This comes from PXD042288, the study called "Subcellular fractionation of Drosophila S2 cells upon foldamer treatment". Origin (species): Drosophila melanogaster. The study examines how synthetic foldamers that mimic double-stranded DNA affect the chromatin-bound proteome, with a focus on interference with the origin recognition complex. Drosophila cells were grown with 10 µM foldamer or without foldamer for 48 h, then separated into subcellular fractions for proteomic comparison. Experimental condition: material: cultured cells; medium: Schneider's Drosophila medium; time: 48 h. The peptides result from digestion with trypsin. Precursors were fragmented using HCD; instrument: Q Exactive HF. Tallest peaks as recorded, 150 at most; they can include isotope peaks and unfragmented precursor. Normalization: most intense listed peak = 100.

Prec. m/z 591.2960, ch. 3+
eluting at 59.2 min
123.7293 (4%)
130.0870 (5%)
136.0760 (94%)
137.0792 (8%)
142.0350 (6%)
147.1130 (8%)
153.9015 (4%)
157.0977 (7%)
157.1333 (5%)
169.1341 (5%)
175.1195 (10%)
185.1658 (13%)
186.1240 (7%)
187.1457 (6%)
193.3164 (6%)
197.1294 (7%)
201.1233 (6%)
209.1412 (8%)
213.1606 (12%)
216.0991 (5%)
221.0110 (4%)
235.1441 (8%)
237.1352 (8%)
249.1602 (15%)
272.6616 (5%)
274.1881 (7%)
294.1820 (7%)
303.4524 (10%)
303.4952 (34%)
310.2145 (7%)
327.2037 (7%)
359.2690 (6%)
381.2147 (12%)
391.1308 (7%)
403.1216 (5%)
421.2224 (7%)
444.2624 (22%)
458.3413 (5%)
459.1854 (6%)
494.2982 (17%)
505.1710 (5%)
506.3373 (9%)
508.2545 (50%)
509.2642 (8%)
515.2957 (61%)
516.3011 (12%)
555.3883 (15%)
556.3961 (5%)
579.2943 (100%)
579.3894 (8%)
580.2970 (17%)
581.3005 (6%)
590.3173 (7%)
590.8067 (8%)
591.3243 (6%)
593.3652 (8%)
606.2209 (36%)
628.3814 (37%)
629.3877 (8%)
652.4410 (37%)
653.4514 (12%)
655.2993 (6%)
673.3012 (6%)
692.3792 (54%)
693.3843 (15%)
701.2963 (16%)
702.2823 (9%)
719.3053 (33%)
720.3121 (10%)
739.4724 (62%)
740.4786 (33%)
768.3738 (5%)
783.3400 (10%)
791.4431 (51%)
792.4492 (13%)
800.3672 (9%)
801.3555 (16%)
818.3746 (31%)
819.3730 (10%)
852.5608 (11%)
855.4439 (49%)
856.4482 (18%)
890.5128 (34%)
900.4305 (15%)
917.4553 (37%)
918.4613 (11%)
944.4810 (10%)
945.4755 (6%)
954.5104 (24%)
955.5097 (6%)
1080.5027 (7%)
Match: TNDQM(+15.99)LVVYLASM(+15.99)VR, 99%
Modified residues: oxidation on M5 and oxidation on M13; Chemical formula: C75H126N20O25S2; Intensity explained: 60%; Organism: Drosophila melanogaster
Ions assigned:
175.1195: y1
274.1881: y2
421.2224: y3
508.2545: y4
579.2943: y5
692.3792: y6
855.4439: y7
954.5104: y8
216.0991: b2
459.1854: b4
606.2209: b5
719.3053: b6
818.3746: b7
1080.5027: b9
515.2957: y5-CH4SO
628.3814: y6-CH4SO
791.4431: y7-CH4SO
890.5128: y8-CH4SO
701.2963: b6-H2O
702.2823: b6-NH3
800.3672: b7-H2O
801.3555: b7-NH3
185.1658: int(LV-CO)
213.1606: int(LV)
391.1308: int(DQM(+15.99))
505.1710: int(NDQM(+15.99))
136.0760: immonium Y
137.0792: immonium Y iso1
516.3011: y5-CH4SO iso1
580.2970: y5 iso1
581.3005: y5 iso2
629.3877: y6-CH4SO iso1
693.3843: y6 iso1
720.3121: b6 iso1
792.4492: y7-CH4SO iso1
819.3730: b7 iso1
856.4482: y7 iso1
955.5097: y8 iso1